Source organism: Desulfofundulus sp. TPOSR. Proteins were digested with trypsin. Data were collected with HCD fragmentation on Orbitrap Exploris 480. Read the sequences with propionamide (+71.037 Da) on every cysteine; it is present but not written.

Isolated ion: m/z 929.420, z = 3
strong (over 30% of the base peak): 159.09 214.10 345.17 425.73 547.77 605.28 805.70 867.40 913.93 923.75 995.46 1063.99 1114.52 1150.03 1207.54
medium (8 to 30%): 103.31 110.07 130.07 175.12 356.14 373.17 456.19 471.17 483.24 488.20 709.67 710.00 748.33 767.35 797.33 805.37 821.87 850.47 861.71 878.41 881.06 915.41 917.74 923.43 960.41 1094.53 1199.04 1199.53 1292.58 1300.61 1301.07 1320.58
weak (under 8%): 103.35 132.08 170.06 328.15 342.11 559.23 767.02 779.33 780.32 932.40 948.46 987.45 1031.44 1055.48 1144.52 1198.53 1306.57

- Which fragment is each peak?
  175.12 → y1 +R
850.47 → y7
425.73 → y7(2+)
483.24 → y8(2+) +D
1094.53 → y9 +E
547.77 → y9(2+)
605.28 → y10(2+) +D
748.33 → y13(2+) +NGD
821.87 → y14(2+) +F
878.41 → y15(2+) +L
913.93 → y16(2+) +A
995.46 → y17(2+) +Y
1063.99 → y18(2+) +H
1114.52 → y19(2+) +T
1150.03 → y20(2+) +A
767.02 → y20(3+)
1207.54 → y21(2+) +D
373.17 → b2 +WW
488.20 → b3 +D
559.23 → b4 +A
797.33 → b6 +TH
960.41 → b7 +Y
1031.44 → b8 +A
1144.52 → b9 +L
1306.57 → b22(2+)
948.46 → y8-NH3
1055.48 → y18-NH3(2+)
1198.53 → y21-H2O(2+)
1199.04 → y21-NH3(2+)
779.33 → b6-H2O
345.17 → a2
923.43 → prec-H2O(3+)
923.75 → prec-NH3(3+)
110.07 → imm. H
159.09 → imm. W
767.35 → y20(3+) M+1

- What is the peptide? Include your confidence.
  WWDATHYALFNGDDEDSTTMVRR, 99%